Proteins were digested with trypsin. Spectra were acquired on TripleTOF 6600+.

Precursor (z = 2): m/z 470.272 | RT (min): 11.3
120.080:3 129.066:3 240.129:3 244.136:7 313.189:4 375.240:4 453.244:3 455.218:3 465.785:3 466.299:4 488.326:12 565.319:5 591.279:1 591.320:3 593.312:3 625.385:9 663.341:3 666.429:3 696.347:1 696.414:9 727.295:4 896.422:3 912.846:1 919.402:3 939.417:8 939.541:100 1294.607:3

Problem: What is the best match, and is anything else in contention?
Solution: {"SGVAHLLSR": "99%"}

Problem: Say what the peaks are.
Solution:
488.326  y4
696.414  y6
625.385  y5
244.136  b3
565.319  b6
313.189  y5++
375.240  y3

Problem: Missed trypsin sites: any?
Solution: Missed cleavages: none.

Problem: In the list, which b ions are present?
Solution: b3 and b6.

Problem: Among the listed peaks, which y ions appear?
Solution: y3, y4, y5 and y6.

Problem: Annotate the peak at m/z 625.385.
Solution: m/z: 625.385 | Ion: y5 | Description: the last 5 residues (HLLSR), charge 1+